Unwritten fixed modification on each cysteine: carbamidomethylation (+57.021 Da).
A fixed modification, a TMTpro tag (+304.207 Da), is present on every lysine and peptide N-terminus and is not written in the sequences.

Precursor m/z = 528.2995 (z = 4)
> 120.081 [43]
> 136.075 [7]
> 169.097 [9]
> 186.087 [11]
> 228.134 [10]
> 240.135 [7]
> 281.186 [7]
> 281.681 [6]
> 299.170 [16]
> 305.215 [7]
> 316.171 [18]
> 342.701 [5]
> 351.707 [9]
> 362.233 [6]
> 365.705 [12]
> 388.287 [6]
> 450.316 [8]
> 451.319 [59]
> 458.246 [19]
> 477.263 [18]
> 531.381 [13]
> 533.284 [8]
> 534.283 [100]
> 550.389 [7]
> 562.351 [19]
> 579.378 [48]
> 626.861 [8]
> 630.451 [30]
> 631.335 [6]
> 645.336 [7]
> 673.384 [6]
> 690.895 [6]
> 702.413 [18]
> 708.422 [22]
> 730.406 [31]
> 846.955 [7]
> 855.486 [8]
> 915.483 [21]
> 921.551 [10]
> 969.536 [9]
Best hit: GDGPVQGIINFEQK (0.99)
Molecular formula: C82[13C]14H154N20[15N]4O28
Calculated monoisotopic mass: 2109.1715 Da
Intensity explained: 71%
From protein: Superoxide dismutase [Cu-Zn] (SOD1, P00441)
Residues: 11-24
Protein's organism: Homo sapiens
Measured neutral mass: 2109.169 Da
Fragment annotation: 120.081 Imm-F, 186.087 internal-QG, 228.134 internal-VQ, 281.681 y2-NH3++, 299.170 internal-QGI, 305.215 intact tag, 362.233 b1, 451.319 y1, 477.263 b2, 534.283 b3, 562.351 y2-NH3, 579.378 y2, 626.861 y8++, 631.335 b4, 690.895 y9++, 702.413 a5, 708.422 y3, 730.406 b5, 855.486 y4, 915.483 b7, 969.536 y5

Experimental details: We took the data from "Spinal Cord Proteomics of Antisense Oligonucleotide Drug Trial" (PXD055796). The material is from Homo sapiens. Sample details: run type: fraction series; material: spinal cord tissue; extract: high-pH reversed-phase peptide fraction; fraction: 87. Proteins were subjected to digestion with trypsin. MS2 spectra: HCD, acquired on Orbitrap Astral.